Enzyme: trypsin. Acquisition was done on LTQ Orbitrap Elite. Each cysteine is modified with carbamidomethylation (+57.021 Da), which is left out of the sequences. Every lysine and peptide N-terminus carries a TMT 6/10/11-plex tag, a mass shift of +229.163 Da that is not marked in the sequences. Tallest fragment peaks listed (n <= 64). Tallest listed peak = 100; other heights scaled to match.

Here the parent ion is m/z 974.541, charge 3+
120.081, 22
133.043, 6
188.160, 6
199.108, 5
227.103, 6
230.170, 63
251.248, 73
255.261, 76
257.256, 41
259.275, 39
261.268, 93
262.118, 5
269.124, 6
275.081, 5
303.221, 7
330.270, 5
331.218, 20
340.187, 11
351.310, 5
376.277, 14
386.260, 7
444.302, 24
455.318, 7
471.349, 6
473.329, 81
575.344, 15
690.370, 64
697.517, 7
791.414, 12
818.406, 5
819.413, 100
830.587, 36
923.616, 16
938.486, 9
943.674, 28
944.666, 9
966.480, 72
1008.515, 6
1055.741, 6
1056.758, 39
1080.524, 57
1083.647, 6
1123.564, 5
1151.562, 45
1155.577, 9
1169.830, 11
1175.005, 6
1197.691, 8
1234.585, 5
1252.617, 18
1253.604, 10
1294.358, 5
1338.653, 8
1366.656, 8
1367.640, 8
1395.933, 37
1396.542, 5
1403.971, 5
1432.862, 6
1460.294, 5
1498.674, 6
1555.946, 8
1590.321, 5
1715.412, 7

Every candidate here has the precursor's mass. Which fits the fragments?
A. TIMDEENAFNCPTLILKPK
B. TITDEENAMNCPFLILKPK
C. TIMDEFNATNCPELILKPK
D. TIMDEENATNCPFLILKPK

TIMDEFNATNCPELILKPK, labeled C. Counting the matched b and y ions gives 11 for A, 9 for B, 17 for C and 12 for D.

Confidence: confident
Fragment assignments: 120.081 -> immonium F; 133.043 -> immonium C(cam); 199.108 -> internal-PE-28; 227.103 -> internal-PE; 230.170 -> tag ion; 262.118 -> internal-FN; 275.081 -> internal-NC; 303.221 -> a1; 331.218 -> b1; 340.187 -> internal-PEL; 376.277 -> y1; 444.302 -> b2; 455.318 -> y2-18; 471.349 -> internal-LK; 473.329 -> y2; 575.344 -> b3; 690.370 -> b4; 697.517 -> internal-LILK; 791.414 -> a5; 819.413 -> b5; 830.587 -> y3; 923.616 -> internal-PELILK; 938.486 -> a6; 943.674 -> y4; 966.480 -> b6; 1056.758 -> y5; 1080.524 -> b7; 1123.564 -> a8; 1151.562 -> b8; 1169.830 -> y6; 1252.617 -> b9; 1338.653 -> a10; 1366.656 -> b10; 1395.933 -> y8